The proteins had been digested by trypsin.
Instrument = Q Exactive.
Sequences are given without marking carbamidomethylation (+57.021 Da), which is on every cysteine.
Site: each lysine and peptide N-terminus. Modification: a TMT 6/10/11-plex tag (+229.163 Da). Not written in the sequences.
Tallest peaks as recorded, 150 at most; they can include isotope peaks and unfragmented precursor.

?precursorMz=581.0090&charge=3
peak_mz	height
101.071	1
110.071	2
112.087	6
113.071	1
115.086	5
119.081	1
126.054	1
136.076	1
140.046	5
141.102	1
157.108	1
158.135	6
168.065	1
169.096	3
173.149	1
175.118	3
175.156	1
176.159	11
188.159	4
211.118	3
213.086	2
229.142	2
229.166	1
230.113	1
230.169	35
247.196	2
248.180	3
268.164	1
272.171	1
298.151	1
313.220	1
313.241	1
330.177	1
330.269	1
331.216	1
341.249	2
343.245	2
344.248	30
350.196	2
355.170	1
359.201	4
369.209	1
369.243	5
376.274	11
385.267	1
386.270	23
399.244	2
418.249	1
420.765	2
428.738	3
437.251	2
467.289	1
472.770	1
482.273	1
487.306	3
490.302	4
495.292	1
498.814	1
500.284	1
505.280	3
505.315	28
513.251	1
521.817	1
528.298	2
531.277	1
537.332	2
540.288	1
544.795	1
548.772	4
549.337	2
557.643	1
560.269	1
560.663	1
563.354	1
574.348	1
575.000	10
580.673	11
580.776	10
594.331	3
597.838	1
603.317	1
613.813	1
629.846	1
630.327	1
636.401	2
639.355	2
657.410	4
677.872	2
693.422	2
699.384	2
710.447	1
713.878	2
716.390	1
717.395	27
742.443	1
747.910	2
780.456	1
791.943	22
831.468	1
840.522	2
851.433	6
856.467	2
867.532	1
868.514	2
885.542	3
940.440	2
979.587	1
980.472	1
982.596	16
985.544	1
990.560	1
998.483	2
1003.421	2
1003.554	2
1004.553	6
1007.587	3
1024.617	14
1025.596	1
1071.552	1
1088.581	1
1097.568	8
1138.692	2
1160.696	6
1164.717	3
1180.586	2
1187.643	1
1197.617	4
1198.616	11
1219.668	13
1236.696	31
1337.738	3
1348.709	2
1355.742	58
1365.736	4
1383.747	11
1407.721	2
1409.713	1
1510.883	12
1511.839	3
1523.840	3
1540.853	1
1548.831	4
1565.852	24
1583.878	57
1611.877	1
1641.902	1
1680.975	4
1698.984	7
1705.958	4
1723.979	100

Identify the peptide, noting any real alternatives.
RPAVGSARPDEK, firm

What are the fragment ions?
376.27: y1 +K, 505.32: y2 +E, 717.40: y4 +PD, 359.20: y4 2+, 437.25: y5 2+ +R, 472.77: y6 2+ +A, 1088.58: y8 +GS, 544.80: y8 2+, 1187.64: y9 +V, 594.33: y9 2+, 629.85: y10 2+ +A, 1355.74: y11 +P, 386.27: b1 +R, 710.45: b5, 399.24: b6 2+ +S, 868.51: b7 +A, 1024.62: b8 +R, 1236.70: b10 +PD, 1365.74: b11 +E, 487.31: y2-H2O, 603.32: y3-NH3, 699.38: y4-H2O, 350.20: y4-H2O 2+, 856.47: y5-NH3, 428.74: y5-NH3 2+, 1071.55: y8-NH3, 1337.74: y11-H2O, 537.33: b3-NH3, 636.40: b4-NH3, 693.42: b5-NH3, 780.46: b6-NH3, 1007.59: b8-NH3, 1219.67: b10-NH3, 1348.71: b11-NH3, 840.52: a7, 575.00: parent-H2O 3+, 268.16: int(PAV), 112.09: Imm-R-NH3, 230.17: intact tag

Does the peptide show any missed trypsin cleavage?
Missed sites: 0.

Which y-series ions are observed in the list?
y1, y2, y4, y5, y6, y8, y9, y10 and y11.